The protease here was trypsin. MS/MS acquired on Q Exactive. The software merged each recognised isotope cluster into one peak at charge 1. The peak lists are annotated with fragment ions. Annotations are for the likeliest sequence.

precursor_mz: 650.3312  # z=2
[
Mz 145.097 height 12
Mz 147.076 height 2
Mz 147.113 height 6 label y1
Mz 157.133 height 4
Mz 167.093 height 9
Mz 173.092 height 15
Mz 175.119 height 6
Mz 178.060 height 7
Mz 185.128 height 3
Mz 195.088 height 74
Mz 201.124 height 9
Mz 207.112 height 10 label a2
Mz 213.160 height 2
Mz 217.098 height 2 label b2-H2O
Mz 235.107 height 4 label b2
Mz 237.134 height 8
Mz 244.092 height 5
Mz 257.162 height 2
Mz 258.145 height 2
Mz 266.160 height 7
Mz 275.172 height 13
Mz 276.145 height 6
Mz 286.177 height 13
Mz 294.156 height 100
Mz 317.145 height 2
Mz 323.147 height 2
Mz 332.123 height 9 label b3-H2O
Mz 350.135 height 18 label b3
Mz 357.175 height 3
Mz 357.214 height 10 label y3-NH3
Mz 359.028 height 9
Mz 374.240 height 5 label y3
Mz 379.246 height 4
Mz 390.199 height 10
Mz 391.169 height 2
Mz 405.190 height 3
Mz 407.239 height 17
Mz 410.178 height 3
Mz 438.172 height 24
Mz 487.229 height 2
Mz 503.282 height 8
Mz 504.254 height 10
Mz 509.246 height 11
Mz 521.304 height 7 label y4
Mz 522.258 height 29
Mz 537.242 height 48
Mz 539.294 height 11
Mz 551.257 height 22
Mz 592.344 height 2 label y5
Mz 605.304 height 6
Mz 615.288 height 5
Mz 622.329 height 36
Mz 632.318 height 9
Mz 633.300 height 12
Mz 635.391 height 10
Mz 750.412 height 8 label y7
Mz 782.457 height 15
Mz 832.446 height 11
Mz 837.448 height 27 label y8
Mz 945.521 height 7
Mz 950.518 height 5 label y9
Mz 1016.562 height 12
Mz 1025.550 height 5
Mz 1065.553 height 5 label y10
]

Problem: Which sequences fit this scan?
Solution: FSDISSAAFNIK
Est. probability: 99%

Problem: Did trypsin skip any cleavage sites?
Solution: There are none.

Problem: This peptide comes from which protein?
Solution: L-serine deaminase (srdh-1, Q21080), residues 101 to 112.

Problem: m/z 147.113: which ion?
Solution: m/z 147.113, ion y1, the last residue (K), charge 1+.